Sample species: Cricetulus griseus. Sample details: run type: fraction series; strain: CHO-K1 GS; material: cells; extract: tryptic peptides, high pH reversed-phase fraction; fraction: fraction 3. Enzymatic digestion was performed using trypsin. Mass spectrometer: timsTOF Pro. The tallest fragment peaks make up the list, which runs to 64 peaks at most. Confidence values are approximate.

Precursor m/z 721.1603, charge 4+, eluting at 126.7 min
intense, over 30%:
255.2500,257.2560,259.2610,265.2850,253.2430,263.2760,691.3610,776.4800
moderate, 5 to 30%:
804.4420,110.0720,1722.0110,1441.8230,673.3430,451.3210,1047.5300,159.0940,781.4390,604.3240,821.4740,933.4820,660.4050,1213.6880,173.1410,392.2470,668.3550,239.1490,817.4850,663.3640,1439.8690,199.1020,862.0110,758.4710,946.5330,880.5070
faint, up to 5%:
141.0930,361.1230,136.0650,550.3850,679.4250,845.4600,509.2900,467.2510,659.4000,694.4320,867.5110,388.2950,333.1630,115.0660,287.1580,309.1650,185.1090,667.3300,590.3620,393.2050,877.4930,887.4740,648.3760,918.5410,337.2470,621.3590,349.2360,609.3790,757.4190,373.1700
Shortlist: {"(tmtpro)-SPDSLENIPEK(tmtpro)WTPEVK(tmtpro)": "very strong"}
Explained intensity: 22% | Cleavages seen: 11 of 16 | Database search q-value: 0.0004 | Measured neutral mass: 2880.612 Da | Residues whose order the peaks leave open: P2-D3, P9-T13
Fragment annotation: y1 = 451.32; y2 = 550.39; y3 = 679.43; y4 = 776.48; y9 = 1722.01; b1 = 392.25; b3 = 604.32; b4 = 691.36; b5 = 804.44; b6 = 933.48; b7 = 1047.53; y4-H2O = 758.47; b4-H2O = 673.34; a4 = 663.36; int. PEK(tmtpro) = 659.40; int. K(tmtpro)WTP = 817.49; int. PEK(tmtpro)WT = 946.53; Imm-W = 159.09